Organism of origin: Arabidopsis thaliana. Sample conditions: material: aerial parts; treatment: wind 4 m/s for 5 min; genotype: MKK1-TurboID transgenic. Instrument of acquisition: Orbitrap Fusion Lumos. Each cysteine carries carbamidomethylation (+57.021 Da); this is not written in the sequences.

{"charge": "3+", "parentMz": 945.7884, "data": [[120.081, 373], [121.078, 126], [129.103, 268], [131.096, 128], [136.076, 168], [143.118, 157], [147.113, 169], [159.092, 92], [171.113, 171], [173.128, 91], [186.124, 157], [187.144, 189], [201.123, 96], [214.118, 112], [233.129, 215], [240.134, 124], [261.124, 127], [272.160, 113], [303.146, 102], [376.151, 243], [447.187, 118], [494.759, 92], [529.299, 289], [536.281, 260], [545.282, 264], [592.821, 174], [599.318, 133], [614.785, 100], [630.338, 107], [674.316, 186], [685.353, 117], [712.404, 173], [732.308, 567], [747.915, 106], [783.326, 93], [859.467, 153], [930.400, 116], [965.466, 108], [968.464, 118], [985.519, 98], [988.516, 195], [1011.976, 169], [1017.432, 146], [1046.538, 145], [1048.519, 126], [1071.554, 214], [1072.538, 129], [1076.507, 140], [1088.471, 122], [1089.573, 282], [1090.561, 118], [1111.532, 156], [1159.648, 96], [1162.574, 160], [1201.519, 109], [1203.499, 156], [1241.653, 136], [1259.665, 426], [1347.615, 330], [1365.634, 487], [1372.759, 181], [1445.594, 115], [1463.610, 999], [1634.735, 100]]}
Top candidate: NVKQELFETIGIPYDASFSS(ph)PDAVK
Probability: 0.80
Runners-up: NVKQELFETIGIPYDASFS(ph)SPDAVK 0.20
Same sequence; the site is what is uncertain.
Protein match: Nuclear pore complex protein NUP214 (NUP214, F4I1T7)
Peak assignments (first sequence): 147.113 is y1 | 529.299 is y5 | 783.326 is y7 | 930.400 is y8 | 1017.432 is y9 | 1088.471 is y10 | 1203.499 is y11 | 1463.610 is y13 | 732.308 is y13++ | 214.118 is b2 | 599.318 is b5 | 712.404 is b6 | 859.467 is b7 | 988.516 is b8 | 494.759 is b8++ | 1089.573 is b9 | 545.282 is b9++ | 1259.665 is b11 | 630.338 is b11++ | 1372.759 is b12 | 129.103 is y1-H2O | 685.353 is y7-H3PO4 | 1365.634 is y13-H3PO4 | 1445.594 is y13-H2O | 1071.554 is b9-H2O | 1072.538 is b9-NH3 | 536.281 is b9-H2O++ | 592.821 is b10-H2O++ | 1241.653 is b11-H2O | 186.124 is a2 | 143.118 is int(IG-CO) | 171.113 is int(IG) | 233.129 is int(PY-CO) | 261.124 is int(PY) | 272.160 is int(TIG) | 376.151 is int(PYD) | 447.187 is int(PYDA) | 120.081 is imm(F) | 136.076 is imm(Y) | 1090.561 is b9 isotope